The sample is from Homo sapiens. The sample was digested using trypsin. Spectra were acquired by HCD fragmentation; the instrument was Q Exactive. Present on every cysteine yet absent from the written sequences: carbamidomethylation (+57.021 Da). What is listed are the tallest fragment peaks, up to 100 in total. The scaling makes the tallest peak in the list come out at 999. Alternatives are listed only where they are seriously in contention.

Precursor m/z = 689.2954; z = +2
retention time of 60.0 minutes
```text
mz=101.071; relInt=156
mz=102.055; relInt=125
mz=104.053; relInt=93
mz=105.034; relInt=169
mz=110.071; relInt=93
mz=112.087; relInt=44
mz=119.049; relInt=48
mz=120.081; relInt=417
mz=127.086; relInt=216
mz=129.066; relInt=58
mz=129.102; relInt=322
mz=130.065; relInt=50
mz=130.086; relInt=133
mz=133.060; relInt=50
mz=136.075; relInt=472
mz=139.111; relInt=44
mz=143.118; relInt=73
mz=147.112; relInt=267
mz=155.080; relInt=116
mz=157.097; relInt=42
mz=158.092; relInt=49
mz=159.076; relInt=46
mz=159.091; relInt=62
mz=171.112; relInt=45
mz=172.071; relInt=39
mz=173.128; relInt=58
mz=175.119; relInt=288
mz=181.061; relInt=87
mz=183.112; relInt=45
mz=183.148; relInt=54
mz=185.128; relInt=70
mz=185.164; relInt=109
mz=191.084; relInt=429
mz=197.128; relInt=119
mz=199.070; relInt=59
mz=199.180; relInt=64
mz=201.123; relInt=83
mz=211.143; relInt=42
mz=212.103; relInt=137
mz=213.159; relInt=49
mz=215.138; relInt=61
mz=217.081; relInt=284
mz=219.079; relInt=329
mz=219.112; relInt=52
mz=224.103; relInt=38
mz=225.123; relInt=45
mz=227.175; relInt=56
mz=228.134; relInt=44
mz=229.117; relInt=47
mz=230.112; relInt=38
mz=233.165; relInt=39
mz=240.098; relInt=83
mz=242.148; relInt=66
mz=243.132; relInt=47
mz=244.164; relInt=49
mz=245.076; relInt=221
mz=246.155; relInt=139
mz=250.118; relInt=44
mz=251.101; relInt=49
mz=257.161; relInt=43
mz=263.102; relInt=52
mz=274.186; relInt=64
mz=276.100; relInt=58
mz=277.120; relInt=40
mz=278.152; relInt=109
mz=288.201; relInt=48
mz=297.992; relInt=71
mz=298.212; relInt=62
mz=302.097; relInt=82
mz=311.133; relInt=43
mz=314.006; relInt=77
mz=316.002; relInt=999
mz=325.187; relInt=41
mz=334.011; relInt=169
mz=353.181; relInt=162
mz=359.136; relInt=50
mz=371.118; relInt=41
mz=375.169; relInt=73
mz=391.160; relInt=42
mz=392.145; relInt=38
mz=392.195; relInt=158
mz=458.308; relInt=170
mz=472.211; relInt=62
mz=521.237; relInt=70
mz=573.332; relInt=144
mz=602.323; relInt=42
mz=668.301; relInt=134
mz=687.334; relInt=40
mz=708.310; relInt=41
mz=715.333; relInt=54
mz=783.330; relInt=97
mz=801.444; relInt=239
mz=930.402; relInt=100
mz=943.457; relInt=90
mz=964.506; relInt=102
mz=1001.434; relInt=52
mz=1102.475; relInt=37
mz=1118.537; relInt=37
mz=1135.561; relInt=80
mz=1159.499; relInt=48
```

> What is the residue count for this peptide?
The peptide has 12 residues.

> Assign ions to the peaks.
102.055: imm. E, 104.053: imm. M, 120.081: imm. F, 129.102: y1-H2O, 130.086: y1-NH3, 147.112: y1, 155.080: b2-CH4SO, 191.084: a2, 212.103: b3-CH4SO, 219.079: b2, 230.112: int(AGT), 276.100: b3, 278.152: y2, 359.136: b4-H2O, 375.169: y3-NH3, 391.160: int(FEN), 392.145: int(DFE), 392.195: y3, 521.237: y4, 668.301: y5, 783.330: y6, 930.402: y7, 1001.434: y8, 1102.475: y9, 1159.499: y10

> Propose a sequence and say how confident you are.
M[Oxidation]AGTAFDFENMK (99%)

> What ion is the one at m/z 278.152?
m/z 278.152 corresponds to y2, i.e. the last 2 residues (MK), charge 1+.

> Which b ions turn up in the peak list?
b2 and b3.